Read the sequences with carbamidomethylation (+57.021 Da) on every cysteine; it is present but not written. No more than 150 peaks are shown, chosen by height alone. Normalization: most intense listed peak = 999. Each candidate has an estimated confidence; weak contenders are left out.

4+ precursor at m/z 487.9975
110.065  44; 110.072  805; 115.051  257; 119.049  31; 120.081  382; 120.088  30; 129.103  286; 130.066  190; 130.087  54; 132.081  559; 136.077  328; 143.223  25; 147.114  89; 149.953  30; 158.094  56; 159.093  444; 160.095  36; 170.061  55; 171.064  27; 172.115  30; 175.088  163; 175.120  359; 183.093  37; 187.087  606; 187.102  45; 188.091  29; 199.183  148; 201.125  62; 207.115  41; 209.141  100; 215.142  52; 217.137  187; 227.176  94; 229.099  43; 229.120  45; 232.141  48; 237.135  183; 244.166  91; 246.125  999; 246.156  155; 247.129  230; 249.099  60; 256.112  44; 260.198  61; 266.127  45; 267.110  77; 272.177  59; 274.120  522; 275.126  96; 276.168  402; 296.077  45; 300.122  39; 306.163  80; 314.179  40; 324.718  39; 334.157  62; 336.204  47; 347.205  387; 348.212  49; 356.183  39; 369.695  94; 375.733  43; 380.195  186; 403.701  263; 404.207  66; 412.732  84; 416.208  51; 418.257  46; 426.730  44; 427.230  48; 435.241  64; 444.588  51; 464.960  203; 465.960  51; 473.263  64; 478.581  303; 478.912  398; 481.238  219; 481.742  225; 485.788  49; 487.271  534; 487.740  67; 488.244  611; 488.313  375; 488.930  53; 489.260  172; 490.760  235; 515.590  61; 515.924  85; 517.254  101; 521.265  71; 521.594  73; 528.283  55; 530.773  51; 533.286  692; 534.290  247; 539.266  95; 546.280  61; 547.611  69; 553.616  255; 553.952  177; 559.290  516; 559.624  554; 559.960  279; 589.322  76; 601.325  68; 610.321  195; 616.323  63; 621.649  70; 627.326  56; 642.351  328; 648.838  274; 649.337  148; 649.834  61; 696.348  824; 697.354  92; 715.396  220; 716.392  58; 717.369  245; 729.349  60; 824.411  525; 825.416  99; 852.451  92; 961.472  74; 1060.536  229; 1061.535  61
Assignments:
175.120: y(1)
246.156: y(2)
347.205: y(3)
533.286: y(4)
696.348: y(5)
824.411: y(6)
961.472: y(7)
481.238: y(7)^2
1060.536: y(8)
530.773: y(8)^2
648.838: y(10)^2
717.369: y(11)^2
478.581: y(11)^3
559.290: y(13)^3
274.120: b(2)
158.094: y(1)-NH3
403.701: y(6)-H2O^2
256.112: b(2)-H2O
246.125: a(2)
209.141: int(HV-CO)
237.135: int(HV)
249.099: int(EH-H2O)
266.127: int(HQ)
267.110: int(EH)
275.126: int(HH)
336.204: int(HVV)
380.195: int(LEH)
473.263: int(HHVV)
517.254: int(LEHH)
110.072: imm. H
136.077: imm. Y
159.093: imm. W
160.095: imm. W M+1
247.129: a(2) M+1
348.212: y(3) M+1
404.207: y(6)-H2O^2 M+1
478.912: y(11)^3 M+1
481.742: y(7)^2 M+1
534.290: y(4) M+1
559.624: y(13)^3 M+1
559.960: y(13)^3 M+2
649.337: y(10)^2 M+1
649.834: y(10)^2 M+2
697.354: y(5) M+1
825.416: y(6) M+1
1061.535: y(8) M+1
Call: SWLEHHVVHQYWTAR
ID confidence: 99%
Molecular formula: C91H125N27O22 | Share of listed intensity explained: 55% | Cleavages seen: 11 of 14 | Protein: Gamma-tubulin complex component 5 (TUBGCP5, Q96RT8) | Protein positions: 214-228 | Organism: Homo sapiens | Order not shown by the fragments: S1-W2, L3-E4, H6-V7

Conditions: The origin of the sample is Homo sapiens. Peptides were generated by digestion with trypsin. Acquired with HCD fragmentation.